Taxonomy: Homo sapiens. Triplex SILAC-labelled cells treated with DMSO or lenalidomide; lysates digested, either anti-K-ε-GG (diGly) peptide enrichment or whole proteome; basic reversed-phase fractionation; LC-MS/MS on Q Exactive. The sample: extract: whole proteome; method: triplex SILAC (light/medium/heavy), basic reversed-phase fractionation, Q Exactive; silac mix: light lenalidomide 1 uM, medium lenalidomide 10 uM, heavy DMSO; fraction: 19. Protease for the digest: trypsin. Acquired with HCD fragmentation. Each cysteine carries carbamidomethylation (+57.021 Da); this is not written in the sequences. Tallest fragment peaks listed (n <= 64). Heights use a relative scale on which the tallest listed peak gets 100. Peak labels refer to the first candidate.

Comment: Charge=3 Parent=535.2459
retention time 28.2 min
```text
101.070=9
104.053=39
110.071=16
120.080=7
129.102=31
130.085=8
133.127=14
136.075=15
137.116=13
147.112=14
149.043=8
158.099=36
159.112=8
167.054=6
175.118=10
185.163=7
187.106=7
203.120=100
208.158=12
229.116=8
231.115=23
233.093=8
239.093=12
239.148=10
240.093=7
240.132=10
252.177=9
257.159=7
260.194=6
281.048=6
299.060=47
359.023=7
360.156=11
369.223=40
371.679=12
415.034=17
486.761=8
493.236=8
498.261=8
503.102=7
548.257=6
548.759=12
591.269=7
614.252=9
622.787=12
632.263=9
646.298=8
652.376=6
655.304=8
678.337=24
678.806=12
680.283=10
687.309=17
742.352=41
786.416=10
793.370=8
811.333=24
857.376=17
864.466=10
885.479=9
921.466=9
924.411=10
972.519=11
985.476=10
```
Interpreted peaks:
175.118: y1+
369.223: y3+
498.261: y4+
742.352: y6+
371.679: y6++
857.376: y7+
985.476: y8+
493.236: y8++
622.787: y10++
687.309: y11++
231.115: b2+
360.156: b3+
921.466: y8-CH4SO+
548.257: y9-H2O++
548.759: y9-NH3++
655.304: y11-CH4SO++
203.120: a2+
229.116: VE internal
257.159: QK internal
101.070: imm Q
104.053: imm M
Proposed peptides:
#1 MVEMQKDPM[Oxidation]EPPR (99%)
Theoretical neutral mass: 1602.7204 Da
Matched intensity: 44%
Source protein: SNW domain-containing protein 1 (SNW1, Q13573)
Measured neutral mass: 1602.716 Da